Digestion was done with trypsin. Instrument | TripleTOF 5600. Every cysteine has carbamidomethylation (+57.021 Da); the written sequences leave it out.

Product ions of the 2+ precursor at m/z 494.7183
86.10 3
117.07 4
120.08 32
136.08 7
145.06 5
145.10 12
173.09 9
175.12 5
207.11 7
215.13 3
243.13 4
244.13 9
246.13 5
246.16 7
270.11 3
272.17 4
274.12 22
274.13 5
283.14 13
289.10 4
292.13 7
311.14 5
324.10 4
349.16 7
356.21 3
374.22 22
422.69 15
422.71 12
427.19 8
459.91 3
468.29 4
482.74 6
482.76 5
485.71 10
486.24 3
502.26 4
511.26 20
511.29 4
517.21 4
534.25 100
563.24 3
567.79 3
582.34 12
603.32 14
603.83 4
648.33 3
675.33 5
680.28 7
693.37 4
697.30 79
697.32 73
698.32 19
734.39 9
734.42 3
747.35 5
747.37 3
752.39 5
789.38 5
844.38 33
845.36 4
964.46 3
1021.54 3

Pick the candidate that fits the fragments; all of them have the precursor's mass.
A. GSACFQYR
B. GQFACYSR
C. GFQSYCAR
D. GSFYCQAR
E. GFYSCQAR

D. Matched b and y ion counts: 3 for A, 0 for B, 1 for C, 9 for D and 4 for E.

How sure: 99%
Explained peaks: 120.08 immonium F, 136.08 immonium Y, 145.06 b2, 246.16 y2, 274.12 b3-H2O, 283.14 internal FY-CO, 289.10 internal CQ, 292.13 b3, 311.14 internal FY, 324.10 internal YC, 349.16 y5(2+), 374.22 y3, 422.69 y6(2+), 485.71 parent-H2O(2+), 517.21 y4-NH3, 534.25 y4, 680.28 y5-NH3, 697.30 y5, 844.38 y6